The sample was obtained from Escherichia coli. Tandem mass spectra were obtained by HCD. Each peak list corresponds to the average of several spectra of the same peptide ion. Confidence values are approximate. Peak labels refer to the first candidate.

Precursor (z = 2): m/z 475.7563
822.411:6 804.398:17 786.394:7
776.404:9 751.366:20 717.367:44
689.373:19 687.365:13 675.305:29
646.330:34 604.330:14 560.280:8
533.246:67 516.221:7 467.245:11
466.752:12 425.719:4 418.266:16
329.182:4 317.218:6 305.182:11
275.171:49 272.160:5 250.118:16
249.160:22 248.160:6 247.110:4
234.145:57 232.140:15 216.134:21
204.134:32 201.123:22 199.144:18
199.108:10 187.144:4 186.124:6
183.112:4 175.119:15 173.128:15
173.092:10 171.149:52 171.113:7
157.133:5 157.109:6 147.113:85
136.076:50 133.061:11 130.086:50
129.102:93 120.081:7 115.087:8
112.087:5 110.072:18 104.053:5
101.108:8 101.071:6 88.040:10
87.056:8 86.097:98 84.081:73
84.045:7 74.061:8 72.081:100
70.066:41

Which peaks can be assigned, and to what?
{"y1 +K": 147.113, "y2 +S": 234.145, "y3 +A": 305.182, "y4 +L": 418.266, "b4": 533.246, "b5 +L": 646.330, "b6 +A": 717.367, "b7 +S": 804.398, "y1-H2O": 129.102, "y1-NH3": 130.086, "y2-H2O": 216.134, "y4-NH3^2": 201.123, "b4-NH3": 516.221, "b7-H2O": 786.394, "a6": 689.373, "a7": 776.404, "p-H2O^2": 466.752, "p-NH3^2": 467.245, "int LAS": 272.160, "immonium K-NH3": 84.081, "immonium L/I": 86.097, "immonium N": 87.056, "immonium D": 88.040, "immonium K": 101.108, "immonium R-NH3": 112.087, "immonium F": 120.081}

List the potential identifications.
RNFDLASK
Chance of being right: 99%

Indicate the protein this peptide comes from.
Uncharacterized protein YcbJ (ycbJ, P0AB03), residues 283 to 290.